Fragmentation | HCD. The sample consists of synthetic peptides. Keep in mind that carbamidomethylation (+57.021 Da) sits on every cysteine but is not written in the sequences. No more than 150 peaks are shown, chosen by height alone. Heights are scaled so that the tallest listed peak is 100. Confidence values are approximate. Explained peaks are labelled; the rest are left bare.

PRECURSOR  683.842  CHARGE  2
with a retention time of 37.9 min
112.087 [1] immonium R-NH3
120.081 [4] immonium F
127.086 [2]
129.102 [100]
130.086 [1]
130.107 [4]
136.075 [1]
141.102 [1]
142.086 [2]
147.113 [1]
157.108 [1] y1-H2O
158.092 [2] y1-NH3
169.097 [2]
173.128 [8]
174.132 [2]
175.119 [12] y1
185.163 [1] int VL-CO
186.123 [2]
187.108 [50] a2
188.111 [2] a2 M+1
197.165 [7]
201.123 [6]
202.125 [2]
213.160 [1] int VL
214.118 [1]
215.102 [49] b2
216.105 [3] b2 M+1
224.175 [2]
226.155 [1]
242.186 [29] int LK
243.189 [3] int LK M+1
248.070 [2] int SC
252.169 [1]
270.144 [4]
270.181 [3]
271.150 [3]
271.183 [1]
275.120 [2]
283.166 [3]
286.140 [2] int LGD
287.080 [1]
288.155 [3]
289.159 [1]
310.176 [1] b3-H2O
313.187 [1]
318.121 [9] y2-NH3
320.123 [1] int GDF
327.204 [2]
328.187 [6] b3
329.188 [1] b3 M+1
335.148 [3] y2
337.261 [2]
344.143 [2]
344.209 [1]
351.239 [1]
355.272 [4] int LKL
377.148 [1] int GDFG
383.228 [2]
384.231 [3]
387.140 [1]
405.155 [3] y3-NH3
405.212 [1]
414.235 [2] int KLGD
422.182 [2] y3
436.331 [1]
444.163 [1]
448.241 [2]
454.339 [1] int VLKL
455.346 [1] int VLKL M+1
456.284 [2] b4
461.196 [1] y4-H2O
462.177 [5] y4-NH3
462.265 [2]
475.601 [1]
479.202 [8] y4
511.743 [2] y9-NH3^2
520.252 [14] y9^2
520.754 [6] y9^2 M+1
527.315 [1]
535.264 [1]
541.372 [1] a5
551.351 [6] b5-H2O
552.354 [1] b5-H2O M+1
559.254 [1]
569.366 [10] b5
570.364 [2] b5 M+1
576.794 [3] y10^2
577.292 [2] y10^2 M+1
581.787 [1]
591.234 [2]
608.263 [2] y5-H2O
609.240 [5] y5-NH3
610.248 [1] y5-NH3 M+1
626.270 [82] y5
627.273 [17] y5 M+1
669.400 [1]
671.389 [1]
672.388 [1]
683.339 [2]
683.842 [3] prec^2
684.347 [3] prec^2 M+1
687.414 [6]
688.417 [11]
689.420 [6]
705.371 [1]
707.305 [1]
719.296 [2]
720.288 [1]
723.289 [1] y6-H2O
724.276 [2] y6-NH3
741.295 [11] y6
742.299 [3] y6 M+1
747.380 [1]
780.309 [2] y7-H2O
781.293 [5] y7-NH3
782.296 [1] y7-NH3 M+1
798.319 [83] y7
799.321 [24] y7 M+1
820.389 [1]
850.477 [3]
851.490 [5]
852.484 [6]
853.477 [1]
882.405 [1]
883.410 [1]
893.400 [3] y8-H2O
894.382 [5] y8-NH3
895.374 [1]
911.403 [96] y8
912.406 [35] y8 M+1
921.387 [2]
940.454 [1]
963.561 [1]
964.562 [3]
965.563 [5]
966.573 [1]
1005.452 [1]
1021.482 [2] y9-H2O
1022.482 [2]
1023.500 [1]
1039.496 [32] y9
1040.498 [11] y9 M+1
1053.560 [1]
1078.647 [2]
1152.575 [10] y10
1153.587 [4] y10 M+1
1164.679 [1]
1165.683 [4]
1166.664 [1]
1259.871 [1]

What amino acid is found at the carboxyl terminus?
R, arginine.

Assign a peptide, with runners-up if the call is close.
DVLKLGDFGSCR
Posterior probability: 99%

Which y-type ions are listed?
y1, y2, y3, y4, y5, y6, y7, y8, y9 and y10.